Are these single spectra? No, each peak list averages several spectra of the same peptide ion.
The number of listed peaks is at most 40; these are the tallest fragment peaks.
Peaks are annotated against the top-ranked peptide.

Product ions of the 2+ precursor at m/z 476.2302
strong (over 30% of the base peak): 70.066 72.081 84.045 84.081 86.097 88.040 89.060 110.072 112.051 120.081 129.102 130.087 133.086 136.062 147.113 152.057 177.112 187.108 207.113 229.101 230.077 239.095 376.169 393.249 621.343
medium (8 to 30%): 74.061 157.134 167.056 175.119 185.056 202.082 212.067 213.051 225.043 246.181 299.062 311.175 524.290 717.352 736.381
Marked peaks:
- y1+ +K, 147.11
- y2+ +V, 246.18
- y3+ +F, 393.25
- y4+ +M, 524.29
- y5+ +P, 621.34
- y5++, 311.18
- b2+ +DN, 230.08
- y1-H2O+, 129.10
- y1-NH3+, 130.09
- b2-H2O+, 212.07
- b2-NH3+, 213.05
- a1+, 88.04
- a2+, 202.08
- PMF internal, 376.17
- immonium P, 70.07
- immonium V, 72.08
- immonium T, 74.06
- immonium K-NH3, 84.08
- immonium F, 120.08
Call: DNTPMFVK (prob. 0.90)
Residues whose order the peaks leave open: D1-N2

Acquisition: Sample from Escherichia coli. Spectra were acquired by HCD fragmentation.